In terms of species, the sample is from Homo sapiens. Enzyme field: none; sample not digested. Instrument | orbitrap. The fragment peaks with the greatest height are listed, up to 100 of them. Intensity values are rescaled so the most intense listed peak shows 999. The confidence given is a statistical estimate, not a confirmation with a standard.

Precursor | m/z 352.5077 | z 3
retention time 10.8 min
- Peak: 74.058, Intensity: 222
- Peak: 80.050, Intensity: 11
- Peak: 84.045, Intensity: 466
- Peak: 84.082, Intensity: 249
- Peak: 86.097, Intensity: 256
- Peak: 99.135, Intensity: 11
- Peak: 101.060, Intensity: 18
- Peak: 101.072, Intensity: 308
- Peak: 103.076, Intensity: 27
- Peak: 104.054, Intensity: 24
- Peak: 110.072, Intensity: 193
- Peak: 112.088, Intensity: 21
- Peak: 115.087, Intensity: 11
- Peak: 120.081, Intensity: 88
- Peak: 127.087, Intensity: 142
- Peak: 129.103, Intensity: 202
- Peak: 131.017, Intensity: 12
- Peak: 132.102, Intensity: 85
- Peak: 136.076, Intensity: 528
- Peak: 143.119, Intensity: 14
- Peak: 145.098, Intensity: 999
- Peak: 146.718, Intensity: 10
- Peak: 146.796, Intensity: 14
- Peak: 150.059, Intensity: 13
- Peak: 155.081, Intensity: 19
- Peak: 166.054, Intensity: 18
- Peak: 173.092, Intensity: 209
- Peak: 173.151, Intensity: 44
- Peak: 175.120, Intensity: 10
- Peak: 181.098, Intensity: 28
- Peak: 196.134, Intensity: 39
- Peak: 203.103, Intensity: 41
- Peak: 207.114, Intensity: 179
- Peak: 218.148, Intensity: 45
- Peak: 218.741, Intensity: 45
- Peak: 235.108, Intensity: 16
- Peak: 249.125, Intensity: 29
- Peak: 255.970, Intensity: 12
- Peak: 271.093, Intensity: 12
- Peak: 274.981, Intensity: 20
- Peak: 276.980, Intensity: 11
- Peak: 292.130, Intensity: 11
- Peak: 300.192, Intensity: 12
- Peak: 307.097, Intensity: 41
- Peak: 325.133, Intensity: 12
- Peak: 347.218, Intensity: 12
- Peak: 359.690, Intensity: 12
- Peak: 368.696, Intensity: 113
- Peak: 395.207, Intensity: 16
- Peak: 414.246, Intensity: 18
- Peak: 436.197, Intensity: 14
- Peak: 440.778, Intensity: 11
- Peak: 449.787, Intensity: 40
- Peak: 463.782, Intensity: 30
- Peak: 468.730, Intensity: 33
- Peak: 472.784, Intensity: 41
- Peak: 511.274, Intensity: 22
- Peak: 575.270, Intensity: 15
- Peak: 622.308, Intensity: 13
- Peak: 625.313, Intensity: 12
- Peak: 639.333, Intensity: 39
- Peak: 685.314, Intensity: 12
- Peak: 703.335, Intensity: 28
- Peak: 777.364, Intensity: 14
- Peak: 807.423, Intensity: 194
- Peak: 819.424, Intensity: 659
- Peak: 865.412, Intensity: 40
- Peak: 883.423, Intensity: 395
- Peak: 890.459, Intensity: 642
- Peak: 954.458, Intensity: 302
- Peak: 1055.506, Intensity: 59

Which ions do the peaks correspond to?
84.045 (imm(Q-NH3)); 101.072 (imm(Q)); 104.054 (imm(M)); 112.088 (imm(R-NH3)); 136.076 (imm(Y)); 145.098 (a2); 155.081 (b2-H2O); 166.054 (y1); 173.092 (b2); 207.114 (int(AY-CO)); 235.108 (int(AY)); 292.130 (int(YQ)); 436.197 (y3); 575.270 (y4-NH3); 703.335 (y5-NH3); 819.424 (y6-CH4SO); 883.423 (y6); 890.459 (b7); 954.458 (y7); 1055.506 (p)

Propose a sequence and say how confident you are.
- TAYQRNRM(+15.99)	very likely

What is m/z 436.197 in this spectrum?
The ion observed at m/z 436.197 is y3. It represents the last 3 residues (NRM), charge 1+.

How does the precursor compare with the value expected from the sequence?
That is an error of +3.3 ppm, since the calculated m/z is 352.5065.

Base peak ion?
m/z 145.098 corresponds to a2, i.e. the first 2 residues (TA), charge 1+, minus CO.